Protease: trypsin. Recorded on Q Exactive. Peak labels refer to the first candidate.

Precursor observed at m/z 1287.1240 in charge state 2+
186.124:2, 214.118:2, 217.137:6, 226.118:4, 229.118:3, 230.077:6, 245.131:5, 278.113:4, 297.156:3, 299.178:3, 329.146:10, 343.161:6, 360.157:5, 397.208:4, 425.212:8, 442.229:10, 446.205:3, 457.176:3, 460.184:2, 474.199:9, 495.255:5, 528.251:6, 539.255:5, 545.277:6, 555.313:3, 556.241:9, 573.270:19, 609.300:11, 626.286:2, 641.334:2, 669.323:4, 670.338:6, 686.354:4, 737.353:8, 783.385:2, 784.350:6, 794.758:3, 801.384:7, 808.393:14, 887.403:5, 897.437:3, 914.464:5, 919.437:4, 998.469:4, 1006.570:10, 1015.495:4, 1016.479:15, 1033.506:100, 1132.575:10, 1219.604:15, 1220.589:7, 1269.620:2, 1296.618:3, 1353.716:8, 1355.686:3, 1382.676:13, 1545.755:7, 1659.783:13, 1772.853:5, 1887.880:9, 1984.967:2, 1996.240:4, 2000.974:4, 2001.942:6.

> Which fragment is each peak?
y4 at 495.255, y5 +N at 609.300, y6 +Q at 737.353, y7 +A at 808.393, y9 +PQ at 1033.506, y10 +V at 1132.575, y11 +S at 1219.604, y12 +Y at 1382.676, y13 +Y at 1545.755, y14 +N at 1659.783, y15 +I at 1772.853, y16 +D at 1887.880, y17 +I at 2000.974, b2 +ML at 245.131, b3 +D at 360.157, b4 +N at 474.199, b5 +V at 573.270, b6 +I at 686.354, b7 +D at 801.384, b8 +I at 914.464, y8-NH3 at 919.437, y9-H2O at 1015.495, y9-NH3 at 1016.479, b4-NH3 at 457.176, b5-NH3 at 556.241, b6-NH3 at 669.323, b7-NH3 at 784.350, b8-NH3 at 897.437, a2 at 217.137, a4 at 446.205, a5 at 545.277, NV-CO internal at 186.124, NV internal at 214.118, PQ internal at 226.118, LD internal at 229.118, DN internal at 230.077, NY internal at 278.113, PQA internal at 297.156, DNV internal at 329.146, LDN internal at 343.161, PQAQ internal at 425.212, LDNV internal at 442.229, PQAQN internal at 539.255, PQAQNS internal at 626.286

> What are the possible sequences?
#1 MLDNVIDINYYSVPQAQNSNFK [very strong, 99%]

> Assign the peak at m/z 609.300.
The peak at m/z 609.300 is assigned to y5, which represents the last 5 residues (NSNFK), charge 1+.